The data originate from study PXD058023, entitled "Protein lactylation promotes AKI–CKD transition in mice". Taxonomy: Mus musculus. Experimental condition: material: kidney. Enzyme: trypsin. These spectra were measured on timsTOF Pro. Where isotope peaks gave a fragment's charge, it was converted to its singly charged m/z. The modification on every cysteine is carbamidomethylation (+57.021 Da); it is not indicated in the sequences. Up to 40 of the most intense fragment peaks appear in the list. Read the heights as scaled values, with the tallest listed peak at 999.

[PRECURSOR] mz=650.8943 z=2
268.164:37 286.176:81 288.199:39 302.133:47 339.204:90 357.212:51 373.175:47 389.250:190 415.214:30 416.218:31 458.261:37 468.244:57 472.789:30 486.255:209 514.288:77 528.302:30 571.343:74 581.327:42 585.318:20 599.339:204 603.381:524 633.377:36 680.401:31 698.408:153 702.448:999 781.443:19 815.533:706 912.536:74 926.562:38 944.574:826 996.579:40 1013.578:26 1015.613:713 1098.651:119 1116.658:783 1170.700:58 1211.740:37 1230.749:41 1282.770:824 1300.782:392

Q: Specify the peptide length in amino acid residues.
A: Length: 11 residues.

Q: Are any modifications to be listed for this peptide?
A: Yes, modified as follows: hydroxyisobutyrylation on K8.

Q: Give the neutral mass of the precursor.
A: The neutral mass is 1299.774 Da, from (m/z − 1.00728) × 2.

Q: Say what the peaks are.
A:
288.199,y2 +IR
389.250,y3 +T
603.381,y4 +K[hydroxyisobutyryl]
702.448,y5 +V
815.533,y6 +I
944.574,y7 +E
472.789,y7(2+)
1015.613,y8 +A
1116.658,y9 +T
286.176,b3 +ALT
357.212,b4 +A
486.255,b5 +E
599.339,b6 +I
698.408,b7 +V
912.536,b8 +K[hydroxyisobutyryl]
1013.578,b9 +T
926.562,y7-H2O
1098.651,y9-H2O
1211.740,y10-H2O
268.164,b3-H2O
339.204,b4-H2O
468.244,b5-H2O
581.327,b6-H2O
680.401,b7-H2O
458.261,a5
571.343,a6
1300.782,precursor
302.133,internal TAE
415.214,internal LTAE

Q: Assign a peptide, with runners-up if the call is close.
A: ALTAEIVK[hydroxyisobutyryl]TIR
ID confidence: 90%

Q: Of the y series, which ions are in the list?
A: y2, y3, y4, y5, y6, y7, y8 and y9.